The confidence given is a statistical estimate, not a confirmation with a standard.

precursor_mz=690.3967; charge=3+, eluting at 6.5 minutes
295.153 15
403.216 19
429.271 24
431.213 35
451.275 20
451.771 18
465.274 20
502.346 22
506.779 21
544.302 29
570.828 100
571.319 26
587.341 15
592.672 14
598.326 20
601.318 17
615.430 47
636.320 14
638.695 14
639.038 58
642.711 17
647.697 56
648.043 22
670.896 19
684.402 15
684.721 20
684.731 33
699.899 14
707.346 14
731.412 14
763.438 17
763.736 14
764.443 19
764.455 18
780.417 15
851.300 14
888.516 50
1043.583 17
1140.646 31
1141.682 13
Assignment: VGHHLGKSIPADNQIKARK
Probability correct: 0.99
Also possible: none close
Modifications: none; Molecular formula: C90H153N31O25; Precursor error: +1.4 ppm; Explained intensity: 53%; Cleavages seen: 10 of 18; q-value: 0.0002; Taxon: Mus musculus; Measured neutral mass: 2068.168 Da; Stretches of unproven order: V1-H3, S8-I9, A11-D12, N13-Q14, K16-K19
Peaks accounted for:
| m/z | ion |
|---|---|
| 429.271 | y7(2+) |
| 431.213 | b4 |
| 465.274 | b9(2+) |
| 502.346 | y4 |
| 544.302 | b5 |
| 570.828 | y10(2+) |
| 598.326 | b12-17(2+) |
| 601.318 | b6 |
| 615.430 | y5 |
| 670.896 | y12(2+) |
| 684.402 | precursor-18(3+) |
| 684.721 | precursor-17(3+) |
| 684.731 | precursor-18(3+)+i |
| 763.438 | y14(2+) |
| 888.516 | y16(2+) |
| 1043.583 | y9 |
| 1140.646 | y10 |

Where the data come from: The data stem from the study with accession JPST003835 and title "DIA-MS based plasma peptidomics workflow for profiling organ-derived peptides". Species: Mus musculus. Sample details: material: kidney; extract: endogenous peptide extract. These peptides were analyzed without prior protease digestion. Data were collected on timsTOF HT.